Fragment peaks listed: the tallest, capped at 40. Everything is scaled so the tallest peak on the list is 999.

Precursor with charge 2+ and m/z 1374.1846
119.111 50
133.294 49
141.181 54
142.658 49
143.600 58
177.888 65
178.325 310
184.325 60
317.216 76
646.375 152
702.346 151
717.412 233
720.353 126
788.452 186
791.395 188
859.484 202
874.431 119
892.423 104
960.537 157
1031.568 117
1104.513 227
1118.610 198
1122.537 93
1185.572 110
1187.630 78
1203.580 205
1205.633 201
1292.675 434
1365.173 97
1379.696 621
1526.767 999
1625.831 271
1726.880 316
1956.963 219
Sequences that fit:
- VLADGTYATETVFSSSSATAAASLEAVK | secure
Modified residues: none; Molecular formula: C119H191N29O45; Theoretical neutral mass: 2746.3549 Da; Error: -0.1 ppm; Observed mass: 2746.355 Da; Order taken from the database: V1-Y7, T9-E10, S23-E25, A26-K28
Assigned peaks:
y16: 1526.767
y15: 1379.696
y14: 1292.675
y18: 1726.880
y17: 1625.831
y7: 717.412
b11-18: 1104.513
y20: 1956.963
b12-18: 1203.580
y9: 859.484
y13: 1205.633
y12: 1118.610
b8: 791.395
y8: 788.452
y10: 960.537
y6: 646.375
b7-18: 702.346
b7: 720.353
b9-18: 874.431
y11: 1031.568
precursor-18(2+): 1365.173
b11: 1122.537
y13-18: 1187.630
y3: 317.216

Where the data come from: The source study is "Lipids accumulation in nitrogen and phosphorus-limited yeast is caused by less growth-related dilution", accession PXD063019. Species in the dataset: Yarrowia lipolytica and Rhodotorula toruloides. Cryomilled cells lysed in SDS, reduced, NEM-alkylated, methanol-chloroform precipitated, UPS2 spiked, LysC/trypsin digested, medium-pH reverse-phase fractionated into 24 fractions; label-free DDA on nLC-1200 with Orbitrap Fusion Lumos, 90-min gradient. Recorded for this sample: strain: IFO0880; material: cells; method: label-free data-dependent acquisition, Orbitrap Fusion Lumos. For digestion, trypsin was used. Peptides were fragmented with HCD.